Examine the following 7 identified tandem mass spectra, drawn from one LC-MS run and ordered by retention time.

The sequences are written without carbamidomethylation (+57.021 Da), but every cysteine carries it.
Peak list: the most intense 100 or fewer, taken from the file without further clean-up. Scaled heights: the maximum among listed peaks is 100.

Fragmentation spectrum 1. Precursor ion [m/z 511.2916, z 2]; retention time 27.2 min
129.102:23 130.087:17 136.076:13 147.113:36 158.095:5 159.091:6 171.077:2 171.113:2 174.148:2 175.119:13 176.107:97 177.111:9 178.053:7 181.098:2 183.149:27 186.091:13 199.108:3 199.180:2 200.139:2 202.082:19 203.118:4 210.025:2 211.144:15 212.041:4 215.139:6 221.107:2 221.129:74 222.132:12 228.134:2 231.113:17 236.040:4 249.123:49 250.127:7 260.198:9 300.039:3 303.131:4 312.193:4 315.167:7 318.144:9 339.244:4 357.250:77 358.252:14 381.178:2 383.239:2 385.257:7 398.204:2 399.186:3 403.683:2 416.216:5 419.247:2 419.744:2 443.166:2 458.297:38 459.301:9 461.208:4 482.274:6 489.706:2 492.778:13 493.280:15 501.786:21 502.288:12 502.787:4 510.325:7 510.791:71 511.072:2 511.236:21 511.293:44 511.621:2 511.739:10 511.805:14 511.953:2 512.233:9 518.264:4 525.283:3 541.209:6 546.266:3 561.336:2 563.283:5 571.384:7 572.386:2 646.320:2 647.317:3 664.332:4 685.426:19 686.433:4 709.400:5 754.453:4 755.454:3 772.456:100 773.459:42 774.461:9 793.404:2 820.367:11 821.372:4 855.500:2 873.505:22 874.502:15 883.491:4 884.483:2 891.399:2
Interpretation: FTSNITPIK picked at isotope +1, confident, 99%
Fragment assignments:
  147.113 y1
  260.198 y2
  357.250 y3
  458.297 y4
  571.384 y5
  685.426 y6
  772.456 y7
  873.505 y8
  249.123 b2
  563.283 b5
  664.332 b6
  129.102 y1-18
  130.087 y1-17
  754.453 y7-18
  855.500 y8-18
  231.113 b2-18
  318.144 b3-18
  646.320 b6-18
  221.129 a2
  501.786 precursor-18(2+)
  510.791 precursor(2+)
  171.113 internal TP-28
  181.098 internal TP-18
  183.149 internal PI-28
  199.108 internal TP
  200.139 internal NI-28
  202.082 internal SN
  211.144 internal PI
  215.139 internal IT
  228.134 internal NI
  303.131 internal TSN
  312.193 internal ITP
  315.167 internal SNI
  416.216 internal TSNI
  222.132 a2 M+1
  250.127 b2 M+1
  358.252 y3 M+1
  459.301 y4 M+1
  502.288 precursor-18(2+) M+1
  502.787 precursor-18(2+) M+2
  511.293 precursor(2+) M+1
  572.386 y5 M+1
  686.433 y6 M+1
  755.454 y7-18 M+1
  773.459 y7 M+1
  774.461 y7 M+2
  874.502 y8 M+1

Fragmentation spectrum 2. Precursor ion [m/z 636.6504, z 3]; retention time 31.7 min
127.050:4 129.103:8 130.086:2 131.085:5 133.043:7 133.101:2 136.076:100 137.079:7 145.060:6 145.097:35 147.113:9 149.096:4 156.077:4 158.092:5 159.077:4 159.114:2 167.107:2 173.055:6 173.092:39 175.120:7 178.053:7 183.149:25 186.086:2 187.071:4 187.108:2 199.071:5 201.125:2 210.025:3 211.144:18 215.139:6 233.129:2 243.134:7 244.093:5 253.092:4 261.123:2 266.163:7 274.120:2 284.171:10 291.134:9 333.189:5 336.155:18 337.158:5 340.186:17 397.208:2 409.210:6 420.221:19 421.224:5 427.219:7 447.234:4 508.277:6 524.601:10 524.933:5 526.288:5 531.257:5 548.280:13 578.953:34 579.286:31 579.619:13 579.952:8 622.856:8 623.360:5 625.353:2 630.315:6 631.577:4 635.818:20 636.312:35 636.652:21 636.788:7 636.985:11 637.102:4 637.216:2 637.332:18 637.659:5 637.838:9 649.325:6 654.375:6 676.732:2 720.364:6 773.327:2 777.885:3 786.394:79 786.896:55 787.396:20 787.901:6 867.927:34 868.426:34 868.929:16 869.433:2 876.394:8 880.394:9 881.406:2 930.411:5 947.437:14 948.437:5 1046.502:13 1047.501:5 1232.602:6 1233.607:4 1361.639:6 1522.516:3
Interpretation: TAYPLESVVANNNSYHK picked at isotope +1, confident, 99%
Fragment assignments:
  147.113 y1
  284.171 y2
  447.234 y3
  876.394 y7
  947.437 y8
  1046.502 y9
  1232.602 y11
  1361.639 y12
  786.394 y14(2+)
  524.601 y14(3+)
  867.927 y15(2+)
  578.953 y15(3+)
  173.092 b2
  336.155 b3
  129.103 y1-18
  130.086 y1-17
  266.163 y2-18
  930.411 y8-17
  777.885 y14-17(2+)
  145.097 a2
  630.315 precursor-18(3+)
  636.312 precursor(3+)
  158.092 internal AN-28
  159.114 internal SV-28
  183.149 internal PL-28
  186.086 internal AN
  187.108 internal SV
  211.144 internal PL
  215.139 internal LE-28
  233.129 internal YP-28
  243.134 internal LE
  261.123 internal YP
  340.186 internal PLE
  427.219 internal PLES
  526.288 internal PLESV
  625.353 internal PLESVV
  136.076 immonium Y
  137.079 immonium Y M+1
  337.158 b3 M+1
  524.933 y14(3+) M+1
  579.286 y15(3+) M+1
  579.619 y15(3+) M+2
  579.952 y15(3+) M+3
  636.652 precursor(3+) M+1
  636.985 precursor(3+) M+2
  786.896 y14(2+) M+1
  787.396 y14(2+) M+2
  787.901 y14(2+) M+3
  868.426 y15(2+) M+1
  868.929 y15(2+) M+2
  869.433 y15(2+) M+3
  948.437 y8 M+1
  1047.501 y9 M+1
  1233.607 y11 M+1

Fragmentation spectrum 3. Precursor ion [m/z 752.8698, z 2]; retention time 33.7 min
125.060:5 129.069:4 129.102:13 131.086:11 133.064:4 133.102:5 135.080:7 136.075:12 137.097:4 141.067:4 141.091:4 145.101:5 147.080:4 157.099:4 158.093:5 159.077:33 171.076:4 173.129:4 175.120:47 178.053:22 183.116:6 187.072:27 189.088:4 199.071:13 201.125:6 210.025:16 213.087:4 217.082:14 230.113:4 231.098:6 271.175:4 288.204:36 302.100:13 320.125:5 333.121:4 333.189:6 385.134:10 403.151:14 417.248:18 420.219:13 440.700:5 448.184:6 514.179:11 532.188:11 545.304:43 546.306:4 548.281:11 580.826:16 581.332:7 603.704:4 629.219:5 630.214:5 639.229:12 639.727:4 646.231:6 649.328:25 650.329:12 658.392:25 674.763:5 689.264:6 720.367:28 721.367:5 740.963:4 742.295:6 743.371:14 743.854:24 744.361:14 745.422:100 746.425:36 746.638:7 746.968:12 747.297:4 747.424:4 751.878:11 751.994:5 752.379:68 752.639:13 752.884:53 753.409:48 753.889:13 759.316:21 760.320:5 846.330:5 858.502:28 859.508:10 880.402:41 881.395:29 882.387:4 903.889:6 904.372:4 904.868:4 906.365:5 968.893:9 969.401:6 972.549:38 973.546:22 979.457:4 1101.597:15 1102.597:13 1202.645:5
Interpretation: DADTENLSIQEIR picked at isotope +1, confident, 99%
Fragment assignments:
  175.120 y1
  288.204 y2
  417.248 y3
  545.304 y4
  658.392 y5
  745.422 y6
  858.502 y7
  972.549 y8
  1101.597 y9
  1202.645 y10
  187.072 b2
  302.100 b3
  403.151 b4
  532.188 b5
  646.231 b6
  759.316 b7
  158.093 y1-17
  271.175 y2-17
  385.134 b4-18
  514.179 b5-18
  629.219 b6-17
  742.295 b7-17
  159.077 a2
  743.371 precursor-18(2+)
  743.854 precursor-17(2+)
  173.129 internal LS-28
  189.088 internal DT-28
  199.071 internal DT-18
  201.125 internal LS
  213.087 internal TE-18
  217.082 internal DT
  231.098 internal TE
  546.306 y4 M+1
  744.361 precursor-17(2+) M+1
  746.425 y6 M+1
  760.320 b7 M+1
  859.508 y7 M+1
  973.546 y8 M+1
  1102.597 y9 M+1

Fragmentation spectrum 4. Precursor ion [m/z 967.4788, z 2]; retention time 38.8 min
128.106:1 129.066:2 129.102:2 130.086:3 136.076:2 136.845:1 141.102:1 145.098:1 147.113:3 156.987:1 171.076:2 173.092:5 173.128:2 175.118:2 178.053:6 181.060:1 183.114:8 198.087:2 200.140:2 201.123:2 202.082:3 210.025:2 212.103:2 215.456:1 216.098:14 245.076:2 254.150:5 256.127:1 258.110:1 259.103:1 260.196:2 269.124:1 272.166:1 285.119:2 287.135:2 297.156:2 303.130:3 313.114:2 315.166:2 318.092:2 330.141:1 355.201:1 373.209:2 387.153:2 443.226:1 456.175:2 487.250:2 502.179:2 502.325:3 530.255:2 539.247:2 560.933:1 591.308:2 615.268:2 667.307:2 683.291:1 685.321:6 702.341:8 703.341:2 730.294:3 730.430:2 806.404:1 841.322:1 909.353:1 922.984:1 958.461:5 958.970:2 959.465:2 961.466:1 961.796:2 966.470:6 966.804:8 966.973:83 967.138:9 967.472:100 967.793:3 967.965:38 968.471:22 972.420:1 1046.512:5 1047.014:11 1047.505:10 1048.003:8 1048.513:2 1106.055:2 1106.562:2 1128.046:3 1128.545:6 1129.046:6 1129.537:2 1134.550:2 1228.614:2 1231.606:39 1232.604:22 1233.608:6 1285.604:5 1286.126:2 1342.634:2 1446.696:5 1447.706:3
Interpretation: VTATNSQPSSDDLDELLK picked at isotope +1, confident, 99%
Fragment assignments:
  147.113 y1
  260.196 y2
  502.325 y4
  730.430 y6
  1134.550 y10
  1231.606 y11
  1446.696 y13
  201.123 b2
  373.209 b4
  487.250 b5
  702.341 b7
  129.102 y1-18
  130.086 y1-17
  1342.634 y12-17
  183.114 b2-18
  254.150 b3-18
  355.201 b4-18
  685.321 b7-17
  173.128 a2
  958.461 precursor-17(2+)
  966.973 precursor(2+)
  145.098 internal TA-28
  173.092 internal TA
  198.087 internal TN-18
  202.082 internal NS
  216.098 internal TN
  245.076 internal DE
  269.124 internal ATN-18
  285.119 internal TNS-18
  287.135 internal ATN
  303.130 internal TNS
  318.092 internal SDD
  330.141 internal NSQ
  387.153 internal PSSD
  502.179 internal PSSDD
  703.341 b7 M+1
  958.970 precursor-17(2+) M+1
  959.465 precursor-17(2+) M+2
  967.472 precursor(2+) M+1
  1232.604 y11 M+1
  1233.608 y11 M+2
  1447.706 y13 M+1

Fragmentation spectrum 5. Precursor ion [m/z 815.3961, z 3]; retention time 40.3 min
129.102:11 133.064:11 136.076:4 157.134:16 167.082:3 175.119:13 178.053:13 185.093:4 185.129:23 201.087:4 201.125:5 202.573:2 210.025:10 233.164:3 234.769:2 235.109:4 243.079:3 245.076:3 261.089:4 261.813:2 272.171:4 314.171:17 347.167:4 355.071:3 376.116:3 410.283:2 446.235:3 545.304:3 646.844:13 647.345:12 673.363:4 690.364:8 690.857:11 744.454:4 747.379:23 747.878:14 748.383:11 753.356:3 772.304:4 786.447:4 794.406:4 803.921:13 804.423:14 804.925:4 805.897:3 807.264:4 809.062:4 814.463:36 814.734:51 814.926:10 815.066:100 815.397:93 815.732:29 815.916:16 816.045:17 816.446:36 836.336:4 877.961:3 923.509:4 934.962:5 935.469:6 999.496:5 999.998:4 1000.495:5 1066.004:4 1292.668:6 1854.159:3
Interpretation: LAEMEDFINSPNSAHIQVVGDR picked at isotope +2, confident, 99%
Fragment assignments:
  175.119 y1
  347.167 y3
  446.235 y4
  545.304 y5
  673.363 y6
  786.447 y7
  923.509 y8
  1292.668 y12
  646.844 y12(2+)
  690.364 y13(2+)
  747.379 y14(2+)
  803.921 y15(2+)
  934.962 y17(2+)
  999.496 y18(2+)
  753.356 y20(3+)
  185.129 b2
  314.171 b3
  836.336 b7
  157.134 a2
  809.062 precursor-17(3+)
  814.734 precursor(3+)
  167.082 internal SP-18
  185.093 internal SP
  201.087 internal AE
  243.079 internal EM-18
  245.076 internal ED
  261.089 internal EM
  376.116 internal MED
  647.345 y12(2+) M+1
  747.878 y14(2+) M+1
  748.383 y14(2+) M+2
  804.423 y15(2+) M+1
  804.925 y15(2+) M+2
  815.066 precursor(3+) M+1
  815.397 precursor(3+) M+2
  815.732 precursor(3+) M+3
  935.469 y17(2+) M+1
  999.998 y18(2+) M+1
  1000.495 y18(2+) M+2

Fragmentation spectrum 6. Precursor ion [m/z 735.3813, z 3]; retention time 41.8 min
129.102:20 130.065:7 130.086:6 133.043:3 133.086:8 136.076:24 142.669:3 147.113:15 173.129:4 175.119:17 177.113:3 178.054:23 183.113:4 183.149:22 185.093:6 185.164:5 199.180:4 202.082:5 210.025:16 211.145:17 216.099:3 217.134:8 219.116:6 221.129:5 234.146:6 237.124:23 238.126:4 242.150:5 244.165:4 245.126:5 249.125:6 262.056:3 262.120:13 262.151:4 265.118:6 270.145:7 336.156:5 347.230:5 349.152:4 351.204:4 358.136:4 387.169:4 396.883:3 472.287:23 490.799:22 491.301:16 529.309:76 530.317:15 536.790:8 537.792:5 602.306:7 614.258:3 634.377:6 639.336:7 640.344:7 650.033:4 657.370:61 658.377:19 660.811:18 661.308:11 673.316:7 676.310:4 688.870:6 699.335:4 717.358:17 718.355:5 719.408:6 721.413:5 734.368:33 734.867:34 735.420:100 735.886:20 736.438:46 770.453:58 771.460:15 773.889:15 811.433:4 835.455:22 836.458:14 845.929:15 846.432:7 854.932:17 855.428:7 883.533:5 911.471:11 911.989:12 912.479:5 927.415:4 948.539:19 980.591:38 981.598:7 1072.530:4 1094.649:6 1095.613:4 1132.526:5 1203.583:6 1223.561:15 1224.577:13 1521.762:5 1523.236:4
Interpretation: LSSPSNSSTTFNPLLQGPISR picked at isotope +1, probable, 95%; alternatively LSSPSNSSTTFN(deam)PLLQGPISR, unlikely, 5%
Deamidation and a 13C precursor both add about 1 Da.
Fragment assignments, taking the likeliest candidate:
  175.119 y1
  262.151 y2
  472.287 y4
  529.309 y5
  657.370 y6
  770.453 y7
  883.533 y8
  980.591 y9
  490.799 y9(2+)
  639.336 y18(3+)
  673.316 b7
  1223.561 b12
  245.126 y2-17
  183.113 b2-18
  270.145 b3-18
  173.129 a2
  491.301 y9(2+) M+1
  530.317 y5 M+1
  658.377 y6 M+1
  771.460 y7 M+1
  981.598 y9 M+1

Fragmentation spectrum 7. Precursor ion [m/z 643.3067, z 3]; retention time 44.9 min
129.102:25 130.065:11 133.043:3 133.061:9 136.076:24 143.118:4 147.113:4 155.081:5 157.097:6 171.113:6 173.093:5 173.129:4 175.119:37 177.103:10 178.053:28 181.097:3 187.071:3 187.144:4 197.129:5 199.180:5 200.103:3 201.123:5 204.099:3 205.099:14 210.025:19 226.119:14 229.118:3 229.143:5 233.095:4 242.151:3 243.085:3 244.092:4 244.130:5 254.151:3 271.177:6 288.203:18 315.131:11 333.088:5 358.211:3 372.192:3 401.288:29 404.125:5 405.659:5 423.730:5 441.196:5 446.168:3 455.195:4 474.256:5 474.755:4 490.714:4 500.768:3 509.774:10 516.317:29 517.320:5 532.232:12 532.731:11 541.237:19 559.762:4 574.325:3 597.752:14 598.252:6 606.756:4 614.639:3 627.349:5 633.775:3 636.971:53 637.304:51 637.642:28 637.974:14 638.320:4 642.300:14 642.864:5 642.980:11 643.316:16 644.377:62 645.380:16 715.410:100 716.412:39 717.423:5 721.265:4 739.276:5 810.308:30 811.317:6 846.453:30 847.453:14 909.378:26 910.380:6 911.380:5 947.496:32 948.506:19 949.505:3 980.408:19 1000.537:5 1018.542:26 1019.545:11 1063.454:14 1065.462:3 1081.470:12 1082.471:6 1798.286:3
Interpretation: DKYCGDAVATMAQDILR picked at isotope +1, confident, 98%
Fragment assignments:
  175.119 y1
  288.203 y2
  401.288 y3
  516.317 y4
  715.410 y6
  358.211 y6(2+)
  846.453 y7
  423.730 y7(2+)
  947.496 y8
  474.256 y8(2+)
  1018.542 y9
  509.774 y9(2+)
  244.130 b2
  204.099 b3(2+)
  739.276 b6
  810.308 b7
  405.659 b7(2+)
  909.378 b8
  455.195 b8(2+)
  980.408 b9
  490.714 b9(2+)
  1081.470 b10
  541.237 b10(2+)
  606.756 b11(2+)
  271.177 y2-17
  627.349 y5-17
  1000.537 y9-18
  500.768 y9-18(2+)
  226.119 b2-18
  721.265 b6-18
  1063.454 b10-18
  532.232 b10-18(2+)
  597.752 b11-18(2+)
  636.971 precursor-18(3+)
  642.980 precursor(3+)
  143.118 internal AV-28
  155.081 internal AT-18
  171.113 internal AV
  173.093 internal AT
  187.071 internal DA
  200.103 internal AQ
  201.123 internal DI-28
  205.099 internal TM-28
  229.118 internal DI
  233.095 internal TM
  242.151 internal AVA
  244.092 internal QD
  315.131 internal AQD
  333.088 internal CGD
  404.125 internal CGDA
  133.043 immonium C(cam)
  136.076 immonium Y
  474.755 y8(2+) M+1
  517.320 y4 M+1
  532.731 b10-18(2+) M+1
  598.252 b11-18(2+) M+1
  637.304 precursor-18(3+) M+1
  637.642 precursor-18(3+) M+2
  637.974 precursor-18(3+) M+3
  643.316 precursor(3+) M+1
  716.412 y6 M+1
  811.317 b7 M+1
  847.453 y7 M+1
  910.380 b8 M+1
  911.380 b8 M+2
  948.506 y8 M+1
  949.505 y8 M+2
  1019.545 y9 M+1
  1082.471 b10 M+1

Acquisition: Biological source: Dictyostelium discoideum. Anti-FOS antibody bead immunoprecipitation from CHAPS lysate, elution with methylfucoside in urea, reduction, alkylation, LysC/trypsin digestion, C18 cleanup; nanoLC 75 min gradient, Q Exactive Plus, stepped HCD, top 20. Conditions of this sample: strain: AX3; genotype: wild type; treatment: immunoprecipitation with anti-O-Ser-fucose antibody; extract: anti-FOS immunoprecipitate. Enzyme used for proteolysis: trypsin. Peptides were fragmented with HCD and the spectra were recorded on Q Exactive Plus.